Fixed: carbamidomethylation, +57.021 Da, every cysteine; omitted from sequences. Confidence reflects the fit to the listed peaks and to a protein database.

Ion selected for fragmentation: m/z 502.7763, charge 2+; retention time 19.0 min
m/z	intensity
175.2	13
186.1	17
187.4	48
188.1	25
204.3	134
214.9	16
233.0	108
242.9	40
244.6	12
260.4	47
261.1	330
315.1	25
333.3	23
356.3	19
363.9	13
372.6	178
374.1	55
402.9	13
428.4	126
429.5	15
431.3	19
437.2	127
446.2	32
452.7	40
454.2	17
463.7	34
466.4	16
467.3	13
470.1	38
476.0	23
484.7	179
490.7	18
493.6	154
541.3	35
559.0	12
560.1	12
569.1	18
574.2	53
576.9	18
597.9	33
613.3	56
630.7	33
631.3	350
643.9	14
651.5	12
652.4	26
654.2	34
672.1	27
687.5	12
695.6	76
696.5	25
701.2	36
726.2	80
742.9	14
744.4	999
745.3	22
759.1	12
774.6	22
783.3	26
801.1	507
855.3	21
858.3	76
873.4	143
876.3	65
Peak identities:
744.4  y7
801.1  b7
631.3  y6
261.1  b2
372.6  y7++
493.6  prec-H2O++
873.4  y8
204.3  y2
437.2  y8++
428.4  y8-H2O++
233.0  a2
858.3  b8
613.3  y6-H2O
374.1  b3
574.2  y5
242.9  b2-H2O
541.3  b5-H2O
654.2  b6-H2O
446.2  y4
783.3  b7-H2O
315.1  y3-H2O
745.3  y7 isotope
855.3  y8-H2O
Candidates:
- MELGKIEGK, probability 0.99
PTMs: none
Formula: C43H77N11O14S
Calculated monoisotopic mass: 1003.5372 Da
Error: +0.8 ppm
Matched intensity: 75%
Source protein: Phosphoribosylformylglycinamidine synthase subunit PurL (purL, A0A2T5IIH5)
Precursor neutral mass: 1003.538 Da
Residues whose order the peaks leave open: I6-E7

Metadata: Origin (species): Trichococcus patagoniensis. Sample details: strain: DSM 18806T; material: cells; treatment: growth at 30 °C; extract: French press lysate, in-gel tryptic digest; fraction: gel slice a. Protease: trypsin. Mass spectrometer: LTQ Orbitrap. Fragmentation method: CID. Fragment tolerance: 0.5 m/z.